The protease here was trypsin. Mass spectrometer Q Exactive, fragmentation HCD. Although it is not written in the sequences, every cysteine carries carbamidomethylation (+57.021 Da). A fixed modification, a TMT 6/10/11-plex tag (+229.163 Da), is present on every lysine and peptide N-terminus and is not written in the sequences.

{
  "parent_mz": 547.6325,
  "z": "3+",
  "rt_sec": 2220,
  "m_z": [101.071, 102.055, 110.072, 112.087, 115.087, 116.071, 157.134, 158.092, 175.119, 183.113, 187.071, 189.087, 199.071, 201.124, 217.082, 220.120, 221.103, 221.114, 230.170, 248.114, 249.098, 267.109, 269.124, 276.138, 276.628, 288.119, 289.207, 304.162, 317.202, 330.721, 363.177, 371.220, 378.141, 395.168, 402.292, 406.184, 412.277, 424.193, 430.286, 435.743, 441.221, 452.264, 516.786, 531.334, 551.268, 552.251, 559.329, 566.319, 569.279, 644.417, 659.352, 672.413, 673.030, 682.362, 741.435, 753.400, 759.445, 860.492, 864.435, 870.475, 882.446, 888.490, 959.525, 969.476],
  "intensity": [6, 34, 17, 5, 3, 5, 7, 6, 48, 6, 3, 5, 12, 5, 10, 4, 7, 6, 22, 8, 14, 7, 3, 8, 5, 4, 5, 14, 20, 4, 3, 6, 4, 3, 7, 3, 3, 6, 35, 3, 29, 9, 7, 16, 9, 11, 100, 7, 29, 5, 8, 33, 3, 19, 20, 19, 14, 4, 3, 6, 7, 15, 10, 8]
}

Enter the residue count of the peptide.
Number of residues: 12.

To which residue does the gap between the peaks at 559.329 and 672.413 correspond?
Gap: 113.084 | Match: leucine or isoleucine (L/I) | Residue mass: 113.084

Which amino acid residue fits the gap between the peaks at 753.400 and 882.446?
The gap comes to 129.046. The residue that fits is glutamate (E), residue mass 129.043.

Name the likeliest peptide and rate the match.
1. SLELSEALQHER 99%

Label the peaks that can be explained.
559.329 b3, 175.119 y1, 430.286 b2, 102.055 E immonium, 672.413 b4, 569.279 y4, 441.221 y3, 230.170 intact tag, 317.202 b1, 741.435 b5-H2O, 682.362 y5, 753.400 y6, 110.072 H immonium, 531.334 a3, 888.490 b6, 249.098 internal HE-H2O, 304.162 y2, 759.445 b5, 199.071 internal SE-H2O, 552.251 y4-NH3, 217.082 internal SE, 959.525 b7, 551.268 y4-H2O, 276.138 y4-H2O++, 969.476 y8, 402.292 a2, 267.109 internal HE, 882.446 y7, 221.114 y3++, 183.113 internal LS-H2O, 870.475 b6-H2O, 158.092 y1-NH3, 424.193 y3-NH3, 101.071 Q immonium, 112.087 R-NH3 immonium, 189.087 internal SE-CO, 276.628 y4-NH3++, 644.417 a4, 201.124 internal LS, 289.207 a1, 288.119 internal SEA, 860.492 a6, 412.277 b2-H2O, 864.435 y7-H2O, 395.168 internal QHE

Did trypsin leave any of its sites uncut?
No.